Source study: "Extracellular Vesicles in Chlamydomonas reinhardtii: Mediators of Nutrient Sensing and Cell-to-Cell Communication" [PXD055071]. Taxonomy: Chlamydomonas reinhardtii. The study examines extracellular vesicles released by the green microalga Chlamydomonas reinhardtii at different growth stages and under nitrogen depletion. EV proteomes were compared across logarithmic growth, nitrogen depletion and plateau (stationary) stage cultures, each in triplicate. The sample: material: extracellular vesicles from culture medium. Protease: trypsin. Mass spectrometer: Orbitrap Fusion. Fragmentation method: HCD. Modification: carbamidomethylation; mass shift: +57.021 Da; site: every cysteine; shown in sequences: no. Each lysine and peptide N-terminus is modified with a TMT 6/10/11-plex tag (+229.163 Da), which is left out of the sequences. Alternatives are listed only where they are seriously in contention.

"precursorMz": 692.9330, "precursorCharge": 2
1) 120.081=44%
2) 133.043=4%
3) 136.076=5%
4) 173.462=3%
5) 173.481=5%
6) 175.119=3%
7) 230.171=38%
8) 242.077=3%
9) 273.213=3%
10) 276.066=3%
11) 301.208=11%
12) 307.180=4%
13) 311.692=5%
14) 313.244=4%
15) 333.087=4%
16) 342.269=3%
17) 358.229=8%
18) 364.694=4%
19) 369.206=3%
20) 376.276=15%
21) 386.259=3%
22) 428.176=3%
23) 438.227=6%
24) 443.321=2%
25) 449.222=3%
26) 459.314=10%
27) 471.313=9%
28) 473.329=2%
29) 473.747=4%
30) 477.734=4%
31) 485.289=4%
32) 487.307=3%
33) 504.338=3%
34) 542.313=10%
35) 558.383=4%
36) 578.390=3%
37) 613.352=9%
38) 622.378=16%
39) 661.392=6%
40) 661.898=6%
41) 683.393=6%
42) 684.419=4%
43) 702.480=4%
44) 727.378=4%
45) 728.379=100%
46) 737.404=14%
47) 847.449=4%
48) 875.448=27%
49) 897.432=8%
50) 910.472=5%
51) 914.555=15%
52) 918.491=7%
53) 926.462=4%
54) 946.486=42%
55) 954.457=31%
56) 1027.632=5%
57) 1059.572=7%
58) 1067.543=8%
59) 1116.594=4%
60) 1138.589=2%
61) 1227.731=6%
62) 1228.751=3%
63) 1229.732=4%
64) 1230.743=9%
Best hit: QLPDVVQK [90%]
Modified residues: only the fixed ones; Matched intensity: 19%; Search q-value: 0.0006; Protein match: 1-deoxy-D-xylulose-5-phosphate synthase (dxs, O81954); Location: 298-305; Precursor neutral mass: 1383.851 Da; Order not fixed by the main ion series: P3-D4
Assigned peaks: cleaved tag at 230.171, b1+ at 358.229, y1+ at 376.276, a2+ at 443.321, b2+ at 471.313, y2-NH3+ at 487.307, y2+ at 504.338, b4+ at 683.393, precursor-NH3++ at 684.419, y4+ at 702.480, y6+ at 914.555, y7+ at 1027.632